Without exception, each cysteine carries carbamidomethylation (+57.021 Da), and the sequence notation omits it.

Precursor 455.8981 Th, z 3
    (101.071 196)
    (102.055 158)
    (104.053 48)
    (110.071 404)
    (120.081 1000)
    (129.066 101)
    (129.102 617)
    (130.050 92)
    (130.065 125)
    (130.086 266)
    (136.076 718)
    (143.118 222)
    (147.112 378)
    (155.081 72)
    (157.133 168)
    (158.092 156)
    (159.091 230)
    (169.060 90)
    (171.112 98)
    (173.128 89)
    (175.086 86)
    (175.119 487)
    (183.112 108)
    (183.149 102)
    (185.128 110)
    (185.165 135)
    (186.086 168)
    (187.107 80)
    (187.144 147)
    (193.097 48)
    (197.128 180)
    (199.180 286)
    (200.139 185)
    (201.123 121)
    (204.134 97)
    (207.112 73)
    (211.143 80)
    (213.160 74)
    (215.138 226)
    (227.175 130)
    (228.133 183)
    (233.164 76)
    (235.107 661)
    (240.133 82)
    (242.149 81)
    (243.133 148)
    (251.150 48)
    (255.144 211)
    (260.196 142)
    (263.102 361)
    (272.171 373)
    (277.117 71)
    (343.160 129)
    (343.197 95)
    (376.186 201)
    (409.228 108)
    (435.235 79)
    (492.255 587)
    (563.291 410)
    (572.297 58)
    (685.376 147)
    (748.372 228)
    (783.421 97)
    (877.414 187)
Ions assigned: 120.081 = F immonium | 136.076 = Y immonium | 235.107 = a2 | 492.255 = y4 | 175.119 = y1 | 563.291 = y5 | 272.171 = y2 | 263.102 = b2 | 199.180 = int IL-CO | 748.372 = y7 | 215.138 = int LE-CO | 255.144 = y2-NH3 | 376.186 = b3 | 101.071 = Q immonium | 877.414 = y8 | 186.086 = int GQ | 102.055 = E immonium | 158.092 = y1-NH3 | 243.133 = int LE | 227.175 = int IL | 129.066 = int AG | 435.235 = y3
Putative IDs:
1. DFILEGQAGYPR	very strong
PTMs: none
Formula: C62H92N16O19
Calculated mass: 1364.6725 Da
Precursor error: +0.0 ppm
Matched intensity: 55%
Bond coverage: 9 of 11
Neutral mass: 1364.672 Da

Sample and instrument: Conditions of this sample: organism: microbial mat metagenome (Epsilon- and Gammaproteobacteria); material: filamentous microbial biofilm; setting: shallow-water marine gas vent, about 3 m depth; extract: total protein, Laemmli buffer and urea, in-gel trypsin digest; method: label-free nanoLC-MS/MS, C18, Q Exactive HF, data-dependent acquisition. Digest: trypsin.